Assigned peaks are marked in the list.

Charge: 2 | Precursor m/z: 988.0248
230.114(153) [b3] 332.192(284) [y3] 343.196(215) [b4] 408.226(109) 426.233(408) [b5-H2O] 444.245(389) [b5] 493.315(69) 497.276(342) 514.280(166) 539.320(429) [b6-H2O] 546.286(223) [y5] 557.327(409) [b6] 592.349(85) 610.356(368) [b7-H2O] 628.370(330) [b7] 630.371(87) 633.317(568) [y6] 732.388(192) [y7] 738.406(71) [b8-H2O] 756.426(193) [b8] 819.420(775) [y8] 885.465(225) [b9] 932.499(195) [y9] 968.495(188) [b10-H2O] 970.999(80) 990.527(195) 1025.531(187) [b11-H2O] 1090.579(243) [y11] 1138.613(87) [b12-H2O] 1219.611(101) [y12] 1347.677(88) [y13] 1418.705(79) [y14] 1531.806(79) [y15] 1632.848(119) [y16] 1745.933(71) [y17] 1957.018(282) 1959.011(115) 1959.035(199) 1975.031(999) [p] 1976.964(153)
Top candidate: SAALTLAQETGLSVSDVNAK (secure)
Mods: none
Molecular formula: C83H143N23O32
Calculated mass: 1974.0269 Da
Precursor error: +4.1 ppm
Intensity explained: 80%
Bond coverage: 13 of 19
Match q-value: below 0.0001
From protein: Flavin prenyltransferase UbiX (ubiX, A0A0H3CD02)
Taxon: Caulobacter vibrioides
Observed mass: 1974.035 Da
Stretches of unproven order: S1-A3, T10-G11, D16-V17, N18-K20

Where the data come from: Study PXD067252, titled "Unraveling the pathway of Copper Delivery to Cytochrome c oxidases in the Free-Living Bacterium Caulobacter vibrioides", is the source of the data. The biological source of the sample is Caulobacter vibrioides NA1000. The sample: strain: NA1000; material: whole cells. Enzymatic digestion was performed using trypsin. The instrument was timsTOF Pro.